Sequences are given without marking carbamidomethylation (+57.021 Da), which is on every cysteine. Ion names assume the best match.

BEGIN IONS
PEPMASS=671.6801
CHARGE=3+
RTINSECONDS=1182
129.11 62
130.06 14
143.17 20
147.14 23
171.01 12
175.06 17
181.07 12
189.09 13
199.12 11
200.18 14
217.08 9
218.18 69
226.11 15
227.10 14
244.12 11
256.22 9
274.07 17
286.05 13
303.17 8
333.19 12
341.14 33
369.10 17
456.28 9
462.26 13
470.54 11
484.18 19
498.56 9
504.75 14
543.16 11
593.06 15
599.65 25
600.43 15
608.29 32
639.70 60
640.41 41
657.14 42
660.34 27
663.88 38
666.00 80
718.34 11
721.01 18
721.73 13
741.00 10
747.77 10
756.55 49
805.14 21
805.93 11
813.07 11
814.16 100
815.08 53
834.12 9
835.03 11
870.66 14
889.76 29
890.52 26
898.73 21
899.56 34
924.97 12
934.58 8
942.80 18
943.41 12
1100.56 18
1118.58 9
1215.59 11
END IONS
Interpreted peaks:
- 147.14: y(1)
- 218.18: y(2)
- 333.19: y(3)
- 462.26: y(4)
- 1215.59: y(10)
- 608.29: y(10)^2+
- 657.14: y(11)^2+
- 721.01: y(12)^2+
- 756.55: y(13)^2+
- 504.75: y(13)^3+
- 814.16: y(14)^2+
- 543.16: y(14)^3+
- 870.66: y(15)^2+
- 942.80: y(17)^2+
- 217.08: b(2)
- 274.07: b(3)
- 663.88: b(12)^2+
- 898.73: b(16)^2+
- 129.11: y(1)-H2O
- 200.18: y(2)-H2O
- 199.12: b(2)-H2O
- 484.18: b(5)-H2O
- 924.97: b(17)-H2O^2+
- 189.09: a(2)
- 666.00: prec-H2O^3+
Candidate: ESGIDAKPREDKPKEDAK [99%]
Intensity explained: 51%; Bond coverage: 13 of 17; Source protein: Aspartate--tRNA(Asp/Asn) ligase (aspS, A0QWN3); Order not shown by the fragments: R9-K12, P13-K14

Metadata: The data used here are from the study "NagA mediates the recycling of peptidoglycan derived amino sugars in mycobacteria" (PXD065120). The biological source of the sample is Mycolicibacterium smegmatis. Experimental condition: material: whole cells; medium: Middlebrook 7H9; time: mid-exponential phase (OD600 0.8); genotype: wild type. Protease for the digest: trypsin. MS/MS acquired on Orbitrap Fusion. Low-resolution MS/MS; allow 0.5 m/z on fragment masses.